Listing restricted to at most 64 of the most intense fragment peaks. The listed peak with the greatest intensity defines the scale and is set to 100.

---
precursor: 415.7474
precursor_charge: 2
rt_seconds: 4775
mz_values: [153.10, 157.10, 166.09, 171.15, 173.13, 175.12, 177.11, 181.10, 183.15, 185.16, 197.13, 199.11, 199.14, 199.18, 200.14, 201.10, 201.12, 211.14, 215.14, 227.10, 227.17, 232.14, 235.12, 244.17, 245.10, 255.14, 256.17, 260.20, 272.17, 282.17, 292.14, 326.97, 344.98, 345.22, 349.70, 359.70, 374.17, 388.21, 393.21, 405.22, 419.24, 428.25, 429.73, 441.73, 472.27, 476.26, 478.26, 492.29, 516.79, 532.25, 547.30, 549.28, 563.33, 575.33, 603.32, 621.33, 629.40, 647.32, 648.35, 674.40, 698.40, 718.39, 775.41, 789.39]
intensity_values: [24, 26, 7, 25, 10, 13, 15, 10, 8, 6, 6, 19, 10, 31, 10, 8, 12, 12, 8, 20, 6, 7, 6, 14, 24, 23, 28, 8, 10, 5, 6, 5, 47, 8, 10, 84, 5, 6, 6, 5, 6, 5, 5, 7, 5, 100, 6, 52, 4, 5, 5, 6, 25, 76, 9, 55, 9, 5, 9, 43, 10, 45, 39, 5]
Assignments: b(2) at 157.10; y(1) at 175.12; y(2)-NH3 at 255.14; b(3) at 256.17; y(2) at 272.17; y(3) at 419.24; y(4) at 476.26; y(5) at 575.33; y(6) at 674.40
Suggested sequence: GVVVGFPR [99%]
PTMs: none | Backbone bonds with an ion: 6 of 7 | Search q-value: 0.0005 | From protein: Cytochrome c oxidase subunit I (coxA2, O67937) | Position in protein: 440-447 | Observed mass: 829.480 Da | Cleavage: one end was not made by the enzyme

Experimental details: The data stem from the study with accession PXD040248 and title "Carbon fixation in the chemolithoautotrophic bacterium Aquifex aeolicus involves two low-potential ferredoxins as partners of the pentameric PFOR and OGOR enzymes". Derived from Aquifex aeolicus. Recorded for this sample: strain: VF5; material: cells; medium: SME mineral medium with thiosulfate under H2/CO2; time: late exponential phase; extract: total protein extract (5% SDS), S-Trap digestion. The digest was prepared with trypsin. Note that the data were acquired on Q Exactive with HCD fragmentation.